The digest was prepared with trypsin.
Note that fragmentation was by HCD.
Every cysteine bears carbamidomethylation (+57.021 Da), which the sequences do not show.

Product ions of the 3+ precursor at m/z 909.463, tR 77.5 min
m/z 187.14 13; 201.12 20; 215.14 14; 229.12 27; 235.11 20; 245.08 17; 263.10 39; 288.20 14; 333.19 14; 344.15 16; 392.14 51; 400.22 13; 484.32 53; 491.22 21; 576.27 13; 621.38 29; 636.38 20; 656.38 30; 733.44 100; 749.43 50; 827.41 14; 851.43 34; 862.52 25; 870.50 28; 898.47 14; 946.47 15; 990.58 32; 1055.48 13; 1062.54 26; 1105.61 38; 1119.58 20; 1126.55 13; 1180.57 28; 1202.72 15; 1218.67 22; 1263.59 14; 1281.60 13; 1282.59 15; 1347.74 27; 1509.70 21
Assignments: a2+ = 235.11; b2+ = 263.10; int. DEV = 344.15; b3+ = 392.14; b4+ = 491.22; y6+ = 636.38; y7+ = 733.44; y9+ = 990.58
Assignment: FDEVIDFIDDGEEVIEKPPPPAVR
Match confidence: 0.90
Modifications: none
Bond coverage: 6 of 23
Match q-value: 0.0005